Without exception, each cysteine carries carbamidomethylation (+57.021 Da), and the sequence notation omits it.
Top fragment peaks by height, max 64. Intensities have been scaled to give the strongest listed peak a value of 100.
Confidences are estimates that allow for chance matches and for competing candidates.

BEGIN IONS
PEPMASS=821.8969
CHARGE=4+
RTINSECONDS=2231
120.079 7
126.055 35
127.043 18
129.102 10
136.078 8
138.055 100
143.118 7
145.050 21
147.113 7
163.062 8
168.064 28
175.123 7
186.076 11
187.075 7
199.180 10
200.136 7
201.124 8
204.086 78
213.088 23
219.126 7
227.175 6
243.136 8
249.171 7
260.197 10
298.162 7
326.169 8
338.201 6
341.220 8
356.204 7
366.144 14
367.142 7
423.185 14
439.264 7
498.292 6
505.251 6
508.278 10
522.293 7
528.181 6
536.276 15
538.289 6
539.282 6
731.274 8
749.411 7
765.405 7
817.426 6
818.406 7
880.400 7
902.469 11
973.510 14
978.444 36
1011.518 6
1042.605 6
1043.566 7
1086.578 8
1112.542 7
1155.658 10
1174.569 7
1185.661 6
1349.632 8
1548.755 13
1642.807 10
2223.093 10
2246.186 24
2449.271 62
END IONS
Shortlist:
  LLNYNNESLVLAHQVYDIK with an N-glycan of about 1038 Da, composition not settled (probable, 90%)
Identified fragments: y1-H2O at 129.102; Y immonium at 136.078; HexNAc fragment oxonium at 138.055; y1 at 147.113; HexNAc-2H2O oxonium at 168.064; HexNAc-H2O oxonium at 186.076; a2 at 199.180; int(SL) at 201.124; HexNAc oxonium at 204.086; b2 at 227.175; y2 at 260.197; b3 at 341.220; HexHexNAc oxonium at 366.144; y4 at 538.289; y13-NH3(2+) at 749.411; y6 at 765.405; y7 at 902.469; y8 at 973.510; y9 at 1086.578; y10 at 1185.661; Y0 at 2246.186; Y1 at 2449.271

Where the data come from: Sample: Ornithodoros moubata. Saliva of adult Ornithodoros moubata ticks was analysed separately for females and males to characterise the salivary proteome. Three biological replicate saliva pools per sex were run by label-free DDA LC-MS/MS. Sample details: material: saliva; time: adult. Digestion was done with trypsin. Mass spectrometer used: TripleTOF 6600.